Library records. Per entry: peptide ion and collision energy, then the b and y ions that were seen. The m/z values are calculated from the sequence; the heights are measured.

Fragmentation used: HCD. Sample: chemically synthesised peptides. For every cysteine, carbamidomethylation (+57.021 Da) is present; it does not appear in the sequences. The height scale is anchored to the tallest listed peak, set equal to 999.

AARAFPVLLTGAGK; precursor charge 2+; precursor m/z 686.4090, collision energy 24
147.113[260] <y1>,
204.134[999] <y2>,
275.171[240] <y3>,
332.193[799] <y4>,
413.750[460] <b8^2>,
433.241[899] <y5>,
470.292[440] <b9^2>,
517.288[240] <b5>,
546.325[500] <y6>,
659.409[180] <y7>,
713.409[400] <b7>,
826.493[879] <b8>,
855.530[480] <y9>,
939.577[979] <b9>,
1040.625[839] <b10>,
1073.635[200] <y11>,
1097.647[440] <b11>,
1168.684[959] <b12>,
1225.705[260] <b13>

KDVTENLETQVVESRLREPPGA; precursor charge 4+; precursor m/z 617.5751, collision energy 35
147.076[26] <y2>,
244.129[171] <y3>,
341.182[263] <y4>,
343.198[131] <b3>,
344.169[26] <b6^2>,
400.711[39] <b7^2>,
437.246[13] <y12^3>,
465.232[26] <b8^2>,
491.775[250] <y9^2>,
515.756[39] <b9^2>,
556.296[145] <y10^2>,
573.288[197] <b5>,
594.323[39] <y16^3>,
605.831[605] <y11^2>,
626.326[26] <y6>,
655.365[710] <y12^2>,
687.331[381] <b6>,
719.394[394] <y13^2>,
739.410[66] <y7>,
769.918[999] <y14^2>,
780.399[66] <y21^3>,
793.415[26] <b21^3>,
800.415[197] <b7>,
834.439[368] <y15^2>,
890.981[39] <y16^2>,
929.457[66] <b8>

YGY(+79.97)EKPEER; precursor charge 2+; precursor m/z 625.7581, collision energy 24
175.119[230] <y1>,
221.092[50] <b2>,
304.162[210] <y2>,
433.204[10] <y3>,
464.122[250] <b3>,
515.716[320] <y7^2>,
530.257[999] <y4>,
544.226[420] <y8^2>,
593.164[420] <b4>,
658.352[290] <y5>,
721.259[440] <b5>,
787.394[130] <y6>,
818.312[10] <b6>,
947.355[180] <b7>,
1030.424[50] <y7>,
1076.397[230] <b8>,
1087.446[20] <y8>

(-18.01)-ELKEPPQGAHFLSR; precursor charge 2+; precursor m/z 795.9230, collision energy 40
175.119[450] <y1>,
225.123[50] <b2>,
262.151[130] <y2>,
353.218[50] <b3>,
375.235[160] <y3>,
458.243[50] <y8^2>,
482.261[579] <b4>,
506.770[539] <y9^2>,
522.303[190] <y4>,
555.296[480] <y10^2>,
579.314[30] <b5>,
659.362[190] <y5>,
730.399[90] <y6>,
787.421[470] <y7>,
915.480[230] <y8>,
1012.532[629] <y9>,
1109.585[999] <y10>,
1238.628[70] <y11>

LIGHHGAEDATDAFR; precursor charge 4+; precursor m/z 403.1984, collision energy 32
175.119[490] <y1>,
197.116[10] <y3^2>,
227.175[130] <b2>,
254.629[10] <y4^2>,
308.172[50] <b6^2>,
322.187[490] <y2>,
343.690[60] <b7^2>,
393.224[909] <y3>,
408.212[80] <b8^2>,
465.725[559] <b9^2>,
501.244[50] <b10^2>,
508.251[999] <y4>,
558.315[30] <b5>,
609.299[180] <y5>,
615.336[10] <b6>,
686.373[40] <b7>,
815.416[10] <b8>,
930.443[110] <b9>,
1001.480[10] <b10>